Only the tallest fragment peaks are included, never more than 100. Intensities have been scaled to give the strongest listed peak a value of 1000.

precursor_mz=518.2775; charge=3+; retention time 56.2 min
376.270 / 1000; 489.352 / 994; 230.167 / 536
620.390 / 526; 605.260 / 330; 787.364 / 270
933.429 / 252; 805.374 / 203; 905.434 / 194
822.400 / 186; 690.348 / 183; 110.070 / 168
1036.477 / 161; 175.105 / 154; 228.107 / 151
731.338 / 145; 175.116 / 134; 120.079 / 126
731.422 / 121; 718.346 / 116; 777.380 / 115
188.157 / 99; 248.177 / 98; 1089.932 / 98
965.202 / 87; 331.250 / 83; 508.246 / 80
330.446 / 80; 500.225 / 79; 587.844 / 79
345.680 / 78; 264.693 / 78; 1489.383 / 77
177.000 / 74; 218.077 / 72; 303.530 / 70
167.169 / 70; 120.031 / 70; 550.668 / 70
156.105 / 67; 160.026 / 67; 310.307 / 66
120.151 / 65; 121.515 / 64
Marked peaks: a_2 = 175.105 | whole tag = 230.167 | y_1 = 376.270 | y_2 = 489.352 | b_5 = 605.260 | y_3 = 620.390 | a_6 = 690.348 | b_6 = 718.346 | y_4-NH3 = 731.422 | a_7 = 777.380 | b_7-H2O = 787.364 | b_7 = 805.374 | a_8 = 905.434 | b_8 = 933.429
Candidate peptides: {"TTMRDLSQMLK(+229.16)": "secure, 99%"}
Modifications: a TMT 6/10/11-plex tag on K11; Precursor mass error: -13.4 ppm; Share of listed intensity explained: 64%; Cleavages seen: 6 of 10; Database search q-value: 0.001

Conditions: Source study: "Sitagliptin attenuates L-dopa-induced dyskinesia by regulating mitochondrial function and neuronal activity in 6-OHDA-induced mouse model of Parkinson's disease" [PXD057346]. Biological source: Mus musculus. Sample details: run type: fraction series; material: striatum; mixed conditions: vehicle + L-dopa and sitagliptin + L-dopa; fraction: fraction 09. Proteolysis: trypsin. Note that the data were acquired on Orbitrap Exploris 240 with HCD fragmentation.